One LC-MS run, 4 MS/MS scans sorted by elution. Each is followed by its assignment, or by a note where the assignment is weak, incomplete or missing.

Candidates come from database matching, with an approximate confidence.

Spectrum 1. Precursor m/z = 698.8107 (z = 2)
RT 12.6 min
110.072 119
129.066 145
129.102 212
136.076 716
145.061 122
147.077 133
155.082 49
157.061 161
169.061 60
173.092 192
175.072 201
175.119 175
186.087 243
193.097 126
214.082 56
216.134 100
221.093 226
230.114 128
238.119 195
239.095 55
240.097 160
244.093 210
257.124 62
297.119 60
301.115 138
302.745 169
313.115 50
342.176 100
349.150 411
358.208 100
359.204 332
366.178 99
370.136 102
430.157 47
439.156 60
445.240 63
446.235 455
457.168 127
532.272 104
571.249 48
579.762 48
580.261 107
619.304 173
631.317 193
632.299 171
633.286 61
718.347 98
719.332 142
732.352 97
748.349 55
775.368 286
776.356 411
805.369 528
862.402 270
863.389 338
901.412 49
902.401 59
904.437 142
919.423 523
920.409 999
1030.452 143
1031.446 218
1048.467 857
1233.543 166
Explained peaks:
  175.119 y1
  359.204 y3
  446.235 y4
  631.317 y6
  718.347 y7
  775.368 y8
  862.402 y9
  919.423 y10
  1048.467 y11
  1233.543 y13
  221.093 b2
  349.150 b3
  342.176 y3-NH3
  901.412 y10-H2O
  902.401 y10-NH3
  1030.452 y11-H2O
  1031.446 y11-NH3
  579.762 y12-H2O 2+
  193.097 a2
  145.061 internal GS
  186.087 internal GQ
  136.076 immonium Y
Candidate peptides:
  YGQQ(+0.98)GSGSGQSPSR - likely
  YGQQGSGSGQ(+0.98)SPSR - unlikely
Too few site-determining ions to place the modification firmly.
Source protein: Hornerin (HRNR, Q86YZ3)
Precursor neutral mass: 1395.607 Da

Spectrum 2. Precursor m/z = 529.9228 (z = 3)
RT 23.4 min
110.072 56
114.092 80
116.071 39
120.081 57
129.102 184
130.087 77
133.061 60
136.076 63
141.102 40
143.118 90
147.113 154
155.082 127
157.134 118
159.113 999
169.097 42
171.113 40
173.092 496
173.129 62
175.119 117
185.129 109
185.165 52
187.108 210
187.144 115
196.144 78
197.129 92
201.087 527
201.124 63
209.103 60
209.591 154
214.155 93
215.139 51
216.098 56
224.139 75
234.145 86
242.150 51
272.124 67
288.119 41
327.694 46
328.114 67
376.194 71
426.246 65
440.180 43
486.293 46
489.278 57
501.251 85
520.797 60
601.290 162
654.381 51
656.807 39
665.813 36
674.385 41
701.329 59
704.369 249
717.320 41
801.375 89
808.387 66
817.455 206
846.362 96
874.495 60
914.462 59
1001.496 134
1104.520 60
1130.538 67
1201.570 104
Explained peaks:
  147.113 y1
  187.108 y3 2+
  1001.496 y8
  501.251 y8 2+
  1130.538 y9
  1201.570 y10
  601.290 y10 2+
  665.813 y11 2+
  656.807 b11 2+
  129.102 y1-H2O
  130.087 y1-NH3
  242.150 y4-H2O 2+
Candidate peptides:
  KEEAENQEEKPEK - confident
Bonds covered: 7 of 12
Source protein: Chromodomain-helicase-DNA-binding protein 3 (CHD3, Q12873)
Precursor neutral mass: 1586.747 Da

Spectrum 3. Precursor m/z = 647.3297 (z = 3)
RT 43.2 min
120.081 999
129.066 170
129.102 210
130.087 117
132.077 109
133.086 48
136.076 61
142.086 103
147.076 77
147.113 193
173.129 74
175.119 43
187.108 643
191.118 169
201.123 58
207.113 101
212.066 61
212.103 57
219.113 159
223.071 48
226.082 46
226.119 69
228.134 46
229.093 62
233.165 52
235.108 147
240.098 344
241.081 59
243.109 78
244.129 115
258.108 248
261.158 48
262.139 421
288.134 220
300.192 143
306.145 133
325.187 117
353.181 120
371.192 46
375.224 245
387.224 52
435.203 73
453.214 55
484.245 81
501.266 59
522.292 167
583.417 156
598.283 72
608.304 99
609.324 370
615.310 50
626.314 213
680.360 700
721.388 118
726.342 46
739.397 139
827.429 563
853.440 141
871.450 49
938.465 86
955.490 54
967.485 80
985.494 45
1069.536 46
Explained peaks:
  147.113 y1
  262.139 y2
  375.224 y3
  522.292 y4
  609.324 y5
  680.360 y6
  827.429 y7
  955.490 y8
  1069.536 y9
  258.108 b2
  371.192 b3
  871.450 b7
  985.494 b8
  129.102 y1-H2O
  130.087 y1-NH3
  244.129 y2-H2O
  938.465 y8-NH3
  240.098 b2-H2O
  241.081 b2-NH3
  353.181 b3-H2O
  626.314 b5-H2O
  739.397 b6-H2O
  853.440 b7-H2O
  967.485 b8-H2O
  484.245 b8-H2O 2+
  173.129 internal SL-CO
  191.118 internal FA-CO
  201.123 internal SL
  207.113 internal SF-CO
  219.113 internal FA
  228.134 internal LN
  229.093 internal NN
  233.165 internal FI-CO
  235.108 internal SF
  243.109 internal NQ
  261.158 internal FI
  288.134 internal FAS-H2O
  300.192 internal IK(+58.01)
  306.145 internal FAS
  387.224 internal IK(+58.01)S
  453.214 internal FASF
  501.266 internal K(+58.01)SLN
  120.081 immonium F
Candidate peptides:
  EQIK(+58.01)SLNNQFASFIDK - likely
Precursor neutral mass: 1938.967 Da

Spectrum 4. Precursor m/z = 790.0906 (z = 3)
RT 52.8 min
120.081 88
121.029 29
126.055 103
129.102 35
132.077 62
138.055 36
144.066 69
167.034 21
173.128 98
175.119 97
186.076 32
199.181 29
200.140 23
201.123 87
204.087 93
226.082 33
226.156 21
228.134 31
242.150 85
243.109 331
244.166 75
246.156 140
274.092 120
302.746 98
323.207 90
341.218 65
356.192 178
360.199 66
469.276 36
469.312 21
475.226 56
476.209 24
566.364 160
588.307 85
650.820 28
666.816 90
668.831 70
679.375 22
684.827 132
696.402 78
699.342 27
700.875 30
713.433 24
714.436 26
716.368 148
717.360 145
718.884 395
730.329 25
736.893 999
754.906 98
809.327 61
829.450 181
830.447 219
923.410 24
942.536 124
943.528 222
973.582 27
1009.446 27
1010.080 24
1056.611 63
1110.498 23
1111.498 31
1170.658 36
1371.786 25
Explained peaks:
  175.119 y1
  246.156 y2
  360.199 y3
  475.226 y4
  588.307 y5
  716.368 y6
  829.450 y7
  942.536 y8
  243.109 b2
  356.192 b3
  469.276 b4
  696.402 b6
  699.342 y6-NH3
  226.082 b2-NH3
  679.375 b6-NH3
  341.218 internal ILN
  830.447 y7 isotope
Candidate peptides:
  NQILNLTTDNANILLQIDNAR selected as M+1 - possible
  NQILNLTTDNAN(+0.98)ILLQIDNAR - unlikely
  NQILNLTTDN(+0.98)ANILLQIDNAR - unlikely
  NQILNLTTDNANILLQ(+0.98)IDNAR - unlikely
Source protein: Keratin, type I cytoskeletal 10 (KRT10, P13645)
Precursor neutral mass: 2367.250 Da (M+1 peak)

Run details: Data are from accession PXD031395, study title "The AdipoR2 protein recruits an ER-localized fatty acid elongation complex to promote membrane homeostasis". Species in the dataset: Caenorhabditis elegans and Homo sapiens. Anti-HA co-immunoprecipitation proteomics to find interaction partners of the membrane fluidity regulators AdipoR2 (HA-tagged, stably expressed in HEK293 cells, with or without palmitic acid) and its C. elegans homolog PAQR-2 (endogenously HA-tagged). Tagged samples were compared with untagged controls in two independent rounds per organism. Sample details: strain: HEK293; material: cells; genotype: HA::AdipoR2 stable expression; extract: anti-HA immunoprecipitate; method: Q Exactive HF, HCD. Proteolysis: trypsin. Fragmentation: HCD.